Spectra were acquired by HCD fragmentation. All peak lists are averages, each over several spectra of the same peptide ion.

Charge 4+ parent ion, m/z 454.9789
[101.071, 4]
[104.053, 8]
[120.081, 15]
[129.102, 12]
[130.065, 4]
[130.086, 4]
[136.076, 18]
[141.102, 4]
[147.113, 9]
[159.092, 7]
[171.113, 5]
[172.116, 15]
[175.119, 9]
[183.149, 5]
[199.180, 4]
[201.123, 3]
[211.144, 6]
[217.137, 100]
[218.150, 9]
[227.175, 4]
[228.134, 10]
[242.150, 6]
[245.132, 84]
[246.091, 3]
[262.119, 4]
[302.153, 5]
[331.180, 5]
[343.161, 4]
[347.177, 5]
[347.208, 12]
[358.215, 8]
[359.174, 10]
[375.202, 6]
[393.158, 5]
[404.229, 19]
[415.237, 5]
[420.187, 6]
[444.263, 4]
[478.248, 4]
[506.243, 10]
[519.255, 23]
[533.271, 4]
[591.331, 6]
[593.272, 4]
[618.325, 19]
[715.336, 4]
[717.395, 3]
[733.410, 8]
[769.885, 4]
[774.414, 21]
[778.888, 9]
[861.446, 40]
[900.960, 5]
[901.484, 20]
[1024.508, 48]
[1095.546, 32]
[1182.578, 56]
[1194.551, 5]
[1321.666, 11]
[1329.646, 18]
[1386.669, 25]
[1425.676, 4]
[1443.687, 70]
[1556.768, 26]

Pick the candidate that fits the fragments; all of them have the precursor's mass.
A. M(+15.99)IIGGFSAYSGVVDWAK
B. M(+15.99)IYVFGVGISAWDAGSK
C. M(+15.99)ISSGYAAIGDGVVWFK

M(+15.99)IIGGFSAYSGVVDWAK, candidate A.

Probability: 0.99
Interpreted peaks: [(147.113, "y1"), (218.150, "y2"), (404.229, "y3"), (519.255, "y4"), (618.325, "y5"), (717.395, "y6"), (774.414, "y7"), (861.446, "y8"), (1024.508, "y9"), (1095.546, "y10"), (1182.578, "y11"), (1329.646, "y12"), (1386.669, "y13"), (1443.687, "y14"), (1556.768, "y15"), (778.888, "y15^2"), (129.102, "y1-H2O"), (130.086, "y1-NH3"), (201.123, "y2-NH3"), (1425.676, "y14-H2O"), (769.885, "y15-H2O^2"), (171.113, "internal-IG"), (199.180, "internal-II-CO"), (227.175, "internal-II"), (228.134, "internal-IGG"), (262.119, "internal-GGF"), (375.202, "internal-IGGF"), (104.053, "Imm-M"), (120.081, "Imm-F"), (136.076, "Imm-Y"), (159.092, "Imm-W")]